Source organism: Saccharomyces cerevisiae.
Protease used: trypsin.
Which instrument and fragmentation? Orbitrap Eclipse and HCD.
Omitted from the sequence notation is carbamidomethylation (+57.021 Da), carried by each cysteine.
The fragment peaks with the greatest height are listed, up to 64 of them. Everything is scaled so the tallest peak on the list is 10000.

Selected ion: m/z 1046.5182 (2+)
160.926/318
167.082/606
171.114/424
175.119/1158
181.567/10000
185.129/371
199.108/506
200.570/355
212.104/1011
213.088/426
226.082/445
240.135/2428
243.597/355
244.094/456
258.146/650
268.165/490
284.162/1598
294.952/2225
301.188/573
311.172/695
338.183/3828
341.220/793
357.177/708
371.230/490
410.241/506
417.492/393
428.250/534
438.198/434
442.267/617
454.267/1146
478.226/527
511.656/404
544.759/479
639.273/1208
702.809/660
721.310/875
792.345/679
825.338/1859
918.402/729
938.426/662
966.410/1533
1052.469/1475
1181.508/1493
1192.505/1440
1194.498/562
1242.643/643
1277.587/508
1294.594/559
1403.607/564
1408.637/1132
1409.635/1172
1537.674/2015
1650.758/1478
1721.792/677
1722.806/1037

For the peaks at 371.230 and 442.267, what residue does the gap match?
The observed gap, 71.037, agrees with the residue mass of alanine (A), 71.037.

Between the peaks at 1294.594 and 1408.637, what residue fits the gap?
Spacing 114.043 -> asparagine (N), residue mass 114.043.

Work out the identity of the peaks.
175.119 y1; 338.183 y2; 639.273 y5; 825.338 y7; 938.426 y8; 1052.469 y9; 1181.508 y10; 1294.594 y11; 1408.637 y12; 1537.674 y13; 1650.758 y14; 1721.792 y15; 258.146 b3; 371.230 b4; 442.267 b5; 240.135 b3-18; 226.082 internal GEG-18; 244.094 internal GEG; 357.177 internal LEN; 1409.635 y12 iso1; 1722.806 y15 iso1

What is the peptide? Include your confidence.
#1 GTVIALENLENIGEGEDYR (99%)

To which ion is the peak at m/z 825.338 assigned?
m/z 825.338: y7, the last 7 residues (GEGEDYR), charge 1+.

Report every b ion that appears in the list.
b3, b4 and b5.